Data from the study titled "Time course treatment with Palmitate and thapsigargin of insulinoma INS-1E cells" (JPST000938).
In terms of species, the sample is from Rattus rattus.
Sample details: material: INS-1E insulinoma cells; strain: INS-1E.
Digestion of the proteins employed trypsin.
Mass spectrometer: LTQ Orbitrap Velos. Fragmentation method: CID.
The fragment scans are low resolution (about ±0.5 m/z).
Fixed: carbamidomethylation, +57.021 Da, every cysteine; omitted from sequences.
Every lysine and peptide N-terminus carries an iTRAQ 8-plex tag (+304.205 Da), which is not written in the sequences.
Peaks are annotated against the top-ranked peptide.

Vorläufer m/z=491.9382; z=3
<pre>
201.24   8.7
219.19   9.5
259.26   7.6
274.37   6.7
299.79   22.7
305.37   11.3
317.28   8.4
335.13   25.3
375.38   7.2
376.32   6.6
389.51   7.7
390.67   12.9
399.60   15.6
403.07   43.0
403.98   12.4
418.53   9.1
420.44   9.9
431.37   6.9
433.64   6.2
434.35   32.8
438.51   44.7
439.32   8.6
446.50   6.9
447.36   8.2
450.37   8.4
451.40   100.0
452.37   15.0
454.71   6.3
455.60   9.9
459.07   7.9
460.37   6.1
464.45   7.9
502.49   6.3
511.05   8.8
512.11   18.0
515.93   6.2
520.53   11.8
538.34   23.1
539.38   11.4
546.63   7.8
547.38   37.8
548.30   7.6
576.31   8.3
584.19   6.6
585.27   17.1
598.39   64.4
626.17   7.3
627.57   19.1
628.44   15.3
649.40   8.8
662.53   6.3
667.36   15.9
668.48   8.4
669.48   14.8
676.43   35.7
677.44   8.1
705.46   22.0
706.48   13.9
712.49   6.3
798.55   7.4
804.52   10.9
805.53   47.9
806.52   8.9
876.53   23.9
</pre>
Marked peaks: 299.79 -> y2^2+ | 403.07 -> b4^2+ | 434.35 -> b1 | 438.51 -> b5^2+ | 451.40 -> y1 | 452.37 -> y1 isotope | 464.45 -> y5^2+ | 547.38 -> b2 | 548.30 -> b2 isotope | 598.39 -> y2 | 669.48 -> y3 | 676.43 -> b3 | 677.44 -> b3 isotope | 798.55 -> y4 | 805.53 -> b4 | 806.52 -> b4 isotope | 876.53 -> b5
Best candidate: EIEEAM[Oxidation]K
Match probability: 99%
Monoisotopic mass: 1472.8006 Da; Precursor error: -5.3 ppm; Observed mass: 1472.793 Da; Order not shown by the fragments: none